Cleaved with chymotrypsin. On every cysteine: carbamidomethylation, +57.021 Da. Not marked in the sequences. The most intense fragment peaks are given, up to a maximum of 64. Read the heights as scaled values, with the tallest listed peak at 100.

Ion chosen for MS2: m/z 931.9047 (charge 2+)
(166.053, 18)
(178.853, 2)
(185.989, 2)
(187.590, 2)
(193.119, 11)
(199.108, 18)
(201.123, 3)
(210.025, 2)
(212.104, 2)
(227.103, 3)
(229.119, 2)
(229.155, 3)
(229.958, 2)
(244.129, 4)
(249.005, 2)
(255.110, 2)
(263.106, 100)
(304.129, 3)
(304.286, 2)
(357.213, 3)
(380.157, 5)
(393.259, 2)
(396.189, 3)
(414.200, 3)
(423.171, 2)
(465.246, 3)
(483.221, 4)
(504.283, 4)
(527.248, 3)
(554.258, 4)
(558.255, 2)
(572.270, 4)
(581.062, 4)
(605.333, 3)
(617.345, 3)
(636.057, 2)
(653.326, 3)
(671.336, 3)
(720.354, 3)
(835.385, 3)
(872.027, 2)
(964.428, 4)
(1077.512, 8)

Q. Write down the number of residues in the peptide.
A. Its length is 16 residues.

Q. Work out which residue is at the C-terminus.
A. Methionine, symbol M.

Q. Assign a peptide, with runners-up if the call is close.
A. KDIFTDDELSSDSFPM(ox)
Assignment confidence: 99%

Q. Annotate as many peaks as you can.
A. {"166.053": "y1", "199.108": "y2-CH4SO", "201.123": "int LS", "227.103": "b2-NH3", "229.119": "int DI", "244.129": "b2", "263.106": "y2", "357.213": "b3", "504.283": "b4", "605.333": "b5", "720.354": "b6", "835.385": "b7", "964.428": "b8", "1077.512": "b9"}

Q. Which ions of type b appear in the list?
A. b2, b3, b4, b5, b6, b7, b8 and b9.

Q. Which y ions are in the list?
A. y1 and y2.